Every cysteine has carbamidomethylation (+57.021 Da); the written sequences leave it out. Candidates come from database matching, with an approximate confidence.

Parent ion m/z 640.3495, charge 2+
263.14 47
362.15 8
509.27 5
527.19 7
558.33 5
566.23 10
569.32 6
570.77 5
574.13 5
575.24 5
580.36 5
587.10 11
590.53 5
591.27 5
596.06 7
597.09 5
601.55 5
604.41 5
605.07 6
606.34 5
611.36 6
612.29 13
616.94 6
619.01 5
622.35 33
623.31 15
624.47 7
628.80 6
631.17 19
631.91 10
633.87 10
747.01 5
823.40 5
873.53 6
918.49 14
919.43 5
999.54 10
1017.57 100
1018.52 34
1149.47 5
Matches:
- LVVATDTAFVPF: 85%
- none of these: 15%
Modified residues: none
Chemical formula: C62H94N12O17
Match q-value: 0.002
Taxon: Escherichia coli
Neutral mass: 1278.684 Da
Matched peaks: y2 = 263.14, y3 = 362.15, y4 = 509.27, y5 = 580.36, b9 = 918.49, b10 = 1017.57, b10-H2O = 999.54, prec-H2O++ = 631.17, b9 M+1 = 919.43, b10 M+1 = 1018.52

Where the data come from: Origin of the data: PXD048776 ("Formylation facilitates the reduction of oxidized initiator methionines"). Species: Escherichia coli. The sample: method: C18 nanoLC, Orbitrap Fusion Lumos, positive mode, DDA CID. Protease: trypsin. The technique used to fragment the peptides was CID. Fragments were measured at unit resolution, so match them within 0.5 m/z.